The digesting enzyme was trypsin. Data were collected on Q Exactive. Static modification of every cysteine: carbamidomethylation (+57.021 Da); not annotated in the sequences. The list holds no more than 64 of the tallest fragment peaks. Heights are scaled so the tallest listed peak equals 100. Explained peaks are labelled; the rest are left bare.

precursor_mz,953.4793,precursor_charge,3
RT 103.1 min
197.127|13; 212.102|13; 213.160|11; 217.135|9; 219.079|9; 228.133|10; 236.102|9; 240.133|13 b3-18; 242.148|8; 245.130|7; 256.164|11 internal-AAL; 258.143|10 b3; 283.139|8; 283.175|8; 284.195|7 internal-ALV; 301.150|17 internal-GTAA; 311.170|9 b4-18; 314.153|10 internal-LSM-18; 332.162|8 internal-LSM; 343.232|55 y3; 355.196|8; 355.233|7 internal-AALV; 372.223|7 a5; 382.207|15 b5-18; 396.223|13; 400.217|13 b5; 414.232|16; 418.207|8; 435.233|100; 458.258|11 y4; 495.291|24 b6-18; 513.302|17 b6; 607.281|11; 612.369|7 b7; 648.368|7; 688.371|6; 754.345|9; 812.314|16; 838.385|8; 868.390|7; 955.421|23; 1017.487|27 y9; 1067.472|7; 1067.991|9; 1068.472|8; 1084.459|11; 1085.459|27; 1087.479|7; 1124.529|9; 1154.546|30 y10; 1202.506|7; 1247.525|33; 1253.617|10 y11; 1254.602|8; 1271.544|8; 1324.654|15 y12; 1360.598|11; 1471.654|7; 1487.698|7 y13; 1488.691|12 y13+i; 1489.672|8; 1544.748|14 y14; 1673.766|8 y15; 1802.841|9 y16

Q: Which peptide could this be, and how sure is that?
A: VGTAALVLSMIEEGYAVHGMELEDPVK
Reliability: 0.99

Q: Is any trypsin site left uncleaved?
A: Zero.

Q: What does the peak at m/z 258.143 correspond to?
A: m/z 258.143 represents b3, namely the first 3 residues (VGT), charge 1+.